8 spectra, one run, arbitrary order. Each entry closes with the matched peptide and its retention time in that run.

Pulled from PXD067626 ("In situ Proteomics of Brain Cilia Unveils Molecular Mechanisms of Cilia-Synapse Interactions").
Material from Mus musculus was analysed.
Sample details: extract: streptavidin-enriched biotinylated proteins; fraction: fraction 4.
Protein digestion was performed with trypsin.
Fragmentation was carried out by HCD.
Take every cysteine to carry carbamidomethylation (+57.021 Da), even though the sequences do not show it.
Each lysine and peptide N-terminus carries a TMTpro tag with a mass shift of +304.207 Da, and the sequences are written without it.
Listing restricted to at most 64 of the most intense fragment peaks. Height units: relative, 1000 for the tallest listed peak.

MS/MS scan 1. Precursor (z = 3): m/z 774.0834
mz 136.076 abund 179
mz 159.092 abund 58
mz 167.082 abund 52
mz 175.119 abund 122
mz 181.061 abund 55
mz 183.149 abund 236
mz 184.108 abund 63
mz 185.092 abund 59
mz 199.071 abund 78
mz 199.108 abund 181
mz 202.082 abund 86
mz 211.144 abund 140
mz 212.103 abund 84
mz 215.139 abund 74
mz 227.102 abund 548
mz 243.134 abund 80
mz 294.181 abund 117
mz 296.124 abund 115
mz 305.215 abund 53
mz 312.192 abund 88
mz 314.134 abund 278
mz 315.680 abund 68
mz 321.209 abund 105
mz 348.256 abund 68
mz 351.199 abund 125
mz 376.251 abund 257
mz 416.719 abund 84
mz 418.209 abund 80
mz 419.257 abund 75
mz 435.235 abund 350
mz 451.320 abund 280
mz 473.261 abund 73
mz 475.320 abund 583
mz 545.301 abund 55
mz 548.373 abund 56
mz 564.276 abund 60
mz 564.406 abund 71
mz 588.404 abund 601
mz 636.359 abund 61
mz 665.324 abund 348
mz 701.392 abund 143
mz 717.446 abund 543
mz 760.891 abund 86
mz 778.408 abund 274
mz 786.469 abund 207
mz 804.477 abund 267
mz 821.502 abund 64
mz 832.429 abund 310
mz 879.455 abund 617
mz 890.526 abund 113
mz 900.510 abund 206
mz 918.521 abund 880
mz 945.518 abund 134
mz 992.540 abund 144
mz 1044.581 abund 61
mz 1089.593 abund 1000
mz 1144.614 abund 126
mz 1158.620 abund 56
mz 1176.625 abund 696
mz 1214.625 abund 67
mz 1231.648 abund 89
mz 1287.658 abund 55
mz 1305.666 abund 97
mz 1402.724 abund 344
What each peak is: 175.119 is y1+ +R, 435.235 is y3+ +PY, 564.276 is y4+ +E, 665.324 is y5+ +T, 778.408 is y6+ +I, 879.455 is y7+ +T, 992.540 is y8+ +I, 1089.593 is y9+ +P, 545.301 is y9++, 1176.625 is y10+ +S, 1305.666 is y11+ +E, 1402.724 is y12+ +P, 376.251 is b1+ +A, 475.320 is b2+ +V, 588.404 is b3+ +L, 717.446 is b4+ +E, 804.477 is b5+ +S, 918.521 is b6+ +N, 1144.614 is b8+ +PE, 1231.648 is b9+ +S, 418.209 is y3-NH3+, 1158.620 is y10-H2O+, 1287.658 is y11-H2O+, 786.469 is b5-H2O+, 900.510 is b6-H2O+, 1214.625 is b9-NH3+, 348.256 is a1+, 890.526 is a6+, 167.082 is internal SP-H2O, 183.149 is internal PI-CO, 184.108 is internal NP-CO, 185.092 is internal SP, 199.108 is internal PE-CO, 202.082 is internal SN, 211.144 is internal PI, 212.103 is internal NP, 215.139 is internal IT, 227.102 is internal PE, 243.134 is internal LE, 294.181 is internal PIT-H2O, 296.124 is internal PES-H2O, 312.192 is internal PIT, 314.134 is internal PES, 136.076 is imm Y, 305.215 is cleaved tag
Sequence: AVLESNPESPITITEPYR
ID confidence: 99%
Next best: none found
Recorded at 70.6 min

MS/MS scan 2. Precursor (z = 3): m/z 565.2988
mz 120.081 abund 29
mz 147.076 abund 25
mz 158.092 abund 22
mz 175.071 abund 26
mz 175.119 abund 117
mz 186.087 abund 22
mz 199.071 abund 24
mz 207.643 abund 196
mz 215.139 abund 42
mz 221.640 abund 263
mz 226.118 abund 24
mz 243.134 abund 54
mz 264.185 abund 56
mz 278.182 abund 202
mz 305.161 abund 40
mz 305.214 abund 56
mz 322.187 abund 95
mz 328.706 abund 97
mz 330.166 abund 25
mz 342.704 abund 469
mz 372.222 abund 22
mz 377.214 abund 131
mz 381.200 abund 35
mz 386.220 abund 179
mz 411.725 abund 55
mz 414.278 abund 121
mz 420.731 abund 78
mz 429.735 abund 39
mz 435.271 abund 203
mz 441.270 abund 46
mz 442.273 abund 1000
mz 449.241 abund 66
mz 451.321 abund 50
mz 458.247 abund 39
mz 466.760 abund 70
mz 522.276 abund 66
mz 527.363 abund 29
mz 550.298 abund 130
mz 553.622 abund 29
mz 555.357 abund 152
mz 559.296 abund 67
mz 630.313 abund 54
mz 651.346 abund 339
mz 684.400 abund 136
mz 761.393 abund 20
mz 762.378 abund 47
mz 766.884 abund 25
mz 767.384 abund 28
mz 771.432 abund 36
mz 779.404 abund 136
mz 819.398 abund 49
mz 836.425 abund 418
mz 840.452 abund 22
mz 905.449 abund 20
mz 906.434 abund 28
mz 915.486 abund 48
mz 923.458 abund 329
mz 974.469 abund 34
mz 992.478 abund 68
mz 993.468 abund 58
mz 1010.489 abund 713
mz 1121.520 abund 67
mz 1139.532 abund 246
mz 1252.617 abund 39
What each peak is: 175.119 is y1+ +R, 322.187 is y2+ +F, 435.271 is y3+ +I, 550.298 is y4+ +D, 651.346 is y5+ +T, 779.404 is y6+ +Q, 836.425 is y7+ +G, 923.458 is y8+ +S, 1010.489 is y9+ +S, 1139.532 is y10+ +E, 1252.617 is y11+ +L, 442.273 is b1+ +H, 221.640 is b1++, 555.357 is b2+ +L, 278.182 is b2++, 684.400 is b3+ +E, 342.704 is b3++, 771.432 is b4+ +S, 386.220 is b4++, 429.735 is b5++ +S, 915.486 is b6+ +G, 458.247 is b6++, 522.276 is b7++ +Q, 630.313 is b9++ +TD, 158.092 is y1-NH3+, 305.161 is y2-NH3+, 761.393 is y6-H2O+, 762.378 is y6-NH3+, 381.200 is y6-H2O++, 819.398 is y7-NH3+, 905.449 is y8-H2O+, 906.434 is y8-NH3+, 992.478 is y9-H2O+, 993.468 is y9-NH3+, 1121.520 is y10-H2O+, 377.214 is b4-H2O++, 840.452 is b5-H2O+, 420.731 is b5-H2O++, 449.241 is b6-H2O++, 414.278 is a1+, 527.363 is a2+, 559.296 is precursor-H2O+++, 147.076 is internal SS-CO, 175.071 is internal SS, 186.087 is internal GQ, 215.139 is internal LE-CO, 243.134 is internal LE, 330.166 is internal LES, 120.081 is imm F, 305.214 is cleaved tag
Sequence: HLESSGQTDIFR
ID confidence: 99%
Next best: none found
Recorded at 38.4 min

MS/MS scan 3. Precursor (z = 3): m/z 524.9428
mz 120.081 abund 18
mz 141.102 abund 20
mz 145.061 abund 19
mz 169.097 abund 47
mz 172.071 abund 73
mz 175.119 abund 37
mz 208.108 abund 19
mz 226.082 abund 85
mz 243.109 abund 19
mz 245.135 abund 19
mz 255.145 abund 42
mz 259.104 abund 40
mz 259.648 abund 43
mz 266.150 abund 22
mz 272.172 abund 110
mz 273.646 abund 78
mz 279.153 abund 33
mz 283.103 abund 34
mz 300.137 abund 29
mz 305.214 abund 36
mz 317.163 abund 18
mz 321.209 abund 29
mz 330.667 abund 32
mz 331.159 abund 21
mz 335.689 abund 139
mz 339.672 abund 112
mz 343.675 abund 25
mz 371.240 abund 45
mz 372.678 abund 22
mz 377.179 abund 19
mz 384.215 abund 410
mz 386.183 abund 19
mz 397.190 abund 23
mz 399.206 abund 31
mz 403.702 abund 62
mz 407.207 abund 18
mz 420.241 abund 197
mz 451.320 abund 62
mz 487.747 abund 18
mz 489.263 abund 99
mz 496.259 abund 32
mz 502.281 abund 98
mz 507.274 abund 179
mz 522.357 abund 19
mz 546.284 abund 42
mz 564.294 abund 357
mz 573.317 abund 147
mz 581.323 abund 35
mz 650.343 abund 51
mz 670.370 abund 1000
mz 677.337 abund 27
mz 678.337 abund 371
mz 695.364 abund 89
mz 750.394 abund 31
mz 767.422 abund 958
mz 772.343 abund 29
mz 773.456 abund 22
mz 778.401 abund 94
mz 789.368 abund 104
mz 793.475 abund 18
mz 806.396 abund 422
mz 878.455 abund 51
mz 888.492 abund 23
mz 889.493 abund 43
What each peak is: 175.119 is y1+ +R, 272.172 is y2+ +P, 371.240 is y3+ +V, 502.281 is y4+ +M, 573.317 is y5+ +A, 670.370 is y6+ +P, 335.689 is y6++, 767.422 is y7+ +P, 384.215 is y7++, 420.241 is b1+ +D, 507.274 is b2+ +S, 564.294 is b3+ +G, 678.337 is b4+ +N, 806.396 is b5+ +Q, 255.145 is y2-NH3+, 750.394 is y7-NH3+, 878.455 is y8-NH3+, 489.263 is b2-H2O+, 546.284 is b3-H2O+, 789.368 is b5-NH3+, 650.343 is a4+, 778.401 is a5+, 141.102 is internal PA-CO, 145.061 is internal SG, 169.097 is internal PA, 172.071 is internal GN, 243.109 is internal NQ, 259.104 is internal SGN, 266.150 is internal PPA, 300.137 is internal PAM, 397.190 is internal PPAM, 399.206 is internal PAMV, 496.259 is internal PPAMV, 305.214 is cleaved tag
Sequence: DSGNQPPAMVPR
ID confidence: 99%
Next best: none found
Recorded at 26.7 min

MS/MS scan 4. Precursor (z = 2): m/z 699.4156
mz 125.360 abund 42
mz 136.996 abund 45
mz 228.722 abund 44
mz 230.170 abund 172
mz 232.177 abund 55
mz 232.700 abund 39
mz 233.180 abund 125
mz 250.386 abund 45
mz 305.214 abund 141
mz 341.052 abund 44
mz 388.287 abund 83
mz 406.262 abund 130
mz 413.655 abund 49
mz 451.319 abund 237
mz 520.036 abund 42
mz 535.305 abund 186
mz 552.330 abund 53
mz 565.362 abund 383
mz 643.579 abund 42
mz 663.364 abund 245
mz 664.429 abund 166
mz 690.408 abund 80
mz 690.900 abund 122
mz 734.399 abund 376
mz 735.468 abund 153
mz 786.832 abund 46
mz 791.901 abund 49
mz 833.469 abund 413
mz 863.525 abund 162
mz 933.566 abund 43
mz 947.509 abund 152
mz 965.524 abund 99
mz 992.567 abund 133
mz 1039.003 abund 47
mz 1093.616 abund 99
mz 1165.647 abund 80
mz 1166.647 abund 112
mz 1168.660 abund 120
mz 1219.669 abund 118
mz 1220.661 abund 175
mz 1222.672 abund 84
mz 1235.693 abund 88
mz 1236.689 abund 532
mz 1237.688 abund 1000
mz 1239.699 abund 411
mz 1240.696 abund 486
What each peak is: 451.319 is y1+ +K, 565.362 is y2+ +N, 664.429 is y3+ +V, 735.468 is y4+ +A, 863.525 is y5+ +Q, 992.567 is y6+ +E, 406.262 is b1+ +T, 535.305 is b2+ +E, 663.364 is b3+ +Q, 734.399 is b4+ +A, 833.469 is b5+ +V, 947.509 is b6+ +N, 690.408 is precursor-H2O++, 690.900 is precursor-NH3++, 305.214 is cleaved tag
Sequence: TEQAVNK
ID confidence: 99%
Next best: none found
Recorded at 16.1 min

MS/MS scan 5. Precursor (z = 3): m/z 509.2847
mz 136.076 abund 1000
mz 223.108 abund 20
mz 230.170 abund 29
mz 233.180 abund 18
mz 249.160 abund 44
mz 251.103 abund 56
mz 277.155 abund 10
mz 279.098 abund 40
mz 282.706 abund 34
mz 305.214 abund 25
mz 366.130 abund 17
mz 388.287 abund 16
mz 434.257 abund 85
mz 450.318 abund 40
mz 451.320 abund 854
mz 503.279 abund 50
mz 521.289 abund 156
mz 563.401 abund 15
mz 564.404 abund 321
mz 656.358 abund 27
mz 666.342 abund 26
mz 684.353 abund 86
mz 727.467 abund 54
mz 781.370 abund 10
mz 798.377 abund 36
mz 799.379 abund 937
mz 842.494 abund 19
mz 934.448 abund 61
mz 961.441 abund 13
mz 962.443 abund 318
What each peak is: 451.320 is y1+ +K, 564.404 is y2+ +L, 282.706 is y2++, 727.467 is y3+ +Y, 842.494 is y4+ +D, 503.279 is y5++ +Y, 434.257 is b1+ +E, 521.289 is b2+ +S, 684.353 is b3+ +Y, 799.379 is b4+ +D, 962.443 is b5+ +Y, 666.342 is b3-H2O+, 781.370 is b4-H2O+, 656.358 is a3+, 934.448 is a5+, 223.108 is internal SY-CO, 249.160 is internal YL-CO, 251.103 is internal SY, 277.155 is internal YL, 279.098 is internal YD, 366.130 is internal SYD, 136.076 is imm Y, 305.214 is cleaved tag
Sequence: ESYDYLK
ID confidence: 99%
Next best: none found
Recorded at 45.8 min

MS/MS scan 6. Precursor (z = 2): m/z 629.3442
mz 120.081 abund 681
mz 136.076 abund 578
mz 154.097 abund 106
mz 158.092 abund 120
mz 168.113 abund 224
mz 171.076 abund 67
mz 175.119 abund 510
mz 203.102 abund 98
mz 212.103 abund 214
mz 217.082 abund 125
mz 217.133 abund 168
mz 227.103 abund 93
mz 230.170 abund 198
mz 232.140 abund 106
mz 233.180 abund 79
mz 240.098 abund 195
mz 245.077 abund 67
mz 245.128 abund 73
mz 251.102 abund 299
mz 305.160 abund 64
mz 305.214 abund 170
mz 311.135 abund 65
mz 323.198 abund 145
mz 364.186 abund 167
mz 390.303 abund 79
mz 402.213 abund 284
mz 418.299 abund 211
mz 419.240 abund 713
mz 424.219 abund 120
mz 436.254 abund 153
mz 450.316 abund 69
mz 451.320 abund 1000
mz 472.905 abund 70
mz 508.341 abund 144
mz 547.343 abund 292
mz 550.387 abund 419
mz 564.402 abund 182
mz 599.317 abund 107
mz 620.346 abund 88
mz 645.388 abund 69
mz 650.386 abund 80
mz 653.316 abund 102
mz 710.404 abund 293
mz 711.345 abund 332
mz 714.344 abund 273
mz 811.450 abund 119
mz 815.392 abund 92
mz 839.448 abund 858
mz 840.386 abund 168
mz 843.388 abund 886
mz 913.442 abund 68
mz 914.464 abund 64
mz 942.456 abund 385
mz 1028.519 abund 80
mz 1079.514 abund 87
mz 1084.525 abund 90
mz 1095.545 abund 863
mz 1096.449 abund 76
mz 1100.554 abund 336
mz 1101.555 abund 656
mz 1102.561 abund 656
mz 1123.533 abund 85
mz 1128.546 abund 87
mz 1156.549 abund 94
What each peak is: 175.119 is y1+ +R, 419.240 is y3+ +PF, 711.345 is y5+ +YE, 840.386 is y6+ +E, 418.299 is b1+ +I, 547.343 is b2+ +E, 710.404 is b3+ +Y, 839.448 is b4+ +E, 158.092 is y1-NH3+, 305.160 is y2-NH3+, 402.213 is y3-NH3+, 390.303 is a1+, 811.450 is a4+, 120.081 is imm F, 136.076 is imm Y, 305.214 is cleaved tag
Sequence: IEYEPFR
ID confidence: 95%
Next best: none found
Recorded at 53.7 min

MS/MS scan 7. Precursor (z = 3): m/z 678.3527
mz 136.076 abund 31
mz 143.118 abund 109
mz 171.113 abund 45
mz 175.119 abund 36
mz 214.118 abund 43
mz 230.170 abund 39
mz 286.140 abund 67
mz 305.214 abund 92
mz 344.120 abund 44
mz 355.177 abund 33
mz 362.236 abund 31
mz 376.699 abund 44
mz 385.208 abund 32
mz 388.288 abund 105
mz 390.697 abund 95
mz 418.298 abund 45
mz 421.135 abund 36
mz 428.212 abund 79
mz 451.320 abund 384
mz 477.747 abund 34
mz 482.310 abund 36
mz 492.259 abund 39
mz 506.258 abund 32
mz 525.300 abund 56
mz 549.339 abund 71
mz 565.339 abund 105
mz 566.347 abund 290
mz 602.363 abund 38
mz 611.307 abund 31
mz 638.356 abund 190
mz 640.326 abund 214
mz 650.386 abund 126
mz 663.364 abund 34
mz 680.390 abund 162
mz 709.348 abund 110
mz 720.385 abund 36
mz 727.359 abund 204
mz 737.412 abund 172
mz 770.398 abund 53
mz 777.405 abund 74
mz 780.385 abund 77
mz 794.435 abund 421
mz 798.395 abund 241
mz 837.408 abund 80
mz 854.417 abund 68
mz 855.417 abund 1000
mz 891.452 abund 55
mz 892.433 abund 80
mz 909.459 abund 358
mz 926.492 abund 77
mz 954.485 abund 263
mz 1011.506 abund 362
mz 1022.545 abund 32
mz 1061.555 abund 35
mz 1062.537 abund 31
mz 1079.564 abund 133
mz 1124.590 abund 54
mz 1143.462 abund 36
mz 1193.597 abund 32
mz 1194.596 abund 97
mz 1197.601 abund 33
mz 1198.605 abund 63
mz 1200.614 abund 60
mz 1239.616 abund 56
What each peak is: 451.320 is y1+ +K, 566.347 is y2+ +D, 680.390 is y3+ +N, 737.412 is y4+ +G, 794.435 is y5+ +G, 909.459 is y6+ +D, 1022.545 is y7+ +L, 1079.564 is y8+ +G, 362.236 is b1+ +G, 525.300 is b2+ +Y, 640.326 is b3+ +D, 727.359 is b4+ +S, 798.395 is b5+ +A, 855.417 is b6+ +G, 954.485 is b7+ +V, 1011.506 is b8+ +G, 1124.590 is b9+ +L, 1239.616 is b10+ +D, 663.364 is y3-NH3+, 720.385 is y4-NH3+, 777.405 is y5-NH3+, 891.452 is y6-H2O+, 892.433 is y6-NH3+, 1061.555 is y8-H2O+, 1062.537 is y8-NH3+, 709.348 is b4-H2O+, 780.385 is b5-H2O+, 837.408 is b6-H2O+, 770.398 is a5+, 926.492 is a7+, 143.118 is internal GL-CO, 171.113 is internal GL, 214.118 is internal GVG, 286.140 is internal GLD, 344.120 is internal DGGN, 385.208 is internal VGLD, 136.076 is imm Y, 305.214 is cleaved tag
Sequence: GYDSAGVGLDGGNDK
ID confidence: 99%
Next best: none found
Recorded at 41.3 min

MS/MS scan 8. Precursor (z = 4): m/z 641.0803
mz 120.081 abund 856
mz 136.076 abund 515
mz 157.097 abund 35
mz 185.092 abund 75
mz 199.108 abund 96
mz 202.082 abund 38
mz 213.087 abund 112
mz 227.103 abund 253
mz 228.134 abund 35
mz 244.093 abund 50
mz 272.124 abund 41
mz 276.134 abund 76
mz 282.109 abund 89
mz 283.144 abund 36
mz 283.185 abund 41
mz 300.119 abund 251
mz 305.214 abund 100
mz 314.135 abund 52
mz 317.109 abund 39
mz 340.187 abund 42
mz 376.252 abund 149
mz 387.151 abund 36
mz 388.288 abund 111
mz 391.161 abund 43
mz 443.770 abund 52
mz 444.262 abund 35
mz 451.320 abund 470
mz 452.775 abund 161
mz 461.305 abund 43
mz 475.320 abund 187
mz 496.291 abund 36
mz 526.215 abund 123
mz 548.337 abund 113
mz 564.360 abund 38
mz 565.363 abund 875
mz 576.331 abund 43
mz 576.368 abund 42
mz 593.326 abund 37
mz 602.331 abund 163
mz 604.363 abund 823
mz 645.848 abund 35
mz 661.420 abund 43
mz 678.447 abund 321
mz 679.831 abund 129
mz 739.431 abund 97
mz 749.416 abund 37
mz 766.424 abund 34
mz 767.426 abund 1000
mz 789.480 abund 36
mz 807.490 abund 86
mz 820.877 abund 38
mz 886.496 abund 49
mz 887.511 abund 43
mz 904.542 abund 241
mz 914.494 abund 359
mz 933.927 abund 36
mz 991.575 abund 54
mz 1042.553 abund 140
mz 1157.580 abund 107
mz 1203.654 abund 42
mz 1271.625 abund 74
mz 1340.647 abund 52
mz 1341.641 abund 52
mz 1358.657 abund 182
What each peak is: 451.320 is y1+ +K, 565.363 is y2+ +N, 283.185 is y2++, 678.447 is y3+ +L, 807.490 is y4+ +E, 904.542 is y5+ +P, 452.775 is y5++, 991.575 is y6+ +S, 496.291 is y6++, 1203.654 is y8+ +PD, 602.331 is y8++, 645.848 is y9++ +S, 376.252 is b1+ +A, 475.320 is b2+ +V, 604.363 is b3+ +E, 767.426 is b4+ +Y, 914.494 is b5+ +F, 1042.553 is b6+ +Q, 1157.580 is b7+ +D, 1271.625 is b8+ +N, 1358.657 is b9+ +S, 548.337 is y2-NH3+, 661.420 is y3-NH3+, 789.480 is y4-H2O+, 887.511 is y5-NH3+, 443.770 is y5-H2O++, 444.262 is y5-NH3++, 593.326 is y8-H2O++, 749.416 is b4-H2O+, 1340.647 is b9-H2O+, 576.368 is a3+, 739.431 is a4+, 886.496 is a5+, 157.097 is internal SP-CO, 185.092 is internal SP, 199.108 is internal PE-CO, 202.082 is internal NS, 213.087 is internal PD, 227.103 is internal PE, 228.134 is internal LN, 244.093 is internal QD, 276.134 is internal FQ, 282.109 is internal SPD-H2O, 300.119 is internal SPD, 314.135 is internal SPE, 317.109 is internal DNS, 340.187 is internal PEL, 387.151 is internal SPDS, 391.161 is internal FQD, 526.215 is internal PDSPE, 120.081 is imm F, 136.076 is imm Y, 305.214 is cleaved tag, 1341.641 is b9-H2O+ 13C
Sequence: AVEYFQDNSPDSPELNK
ID confidence: 99%
Next best: none found
Recorded at 65.7 min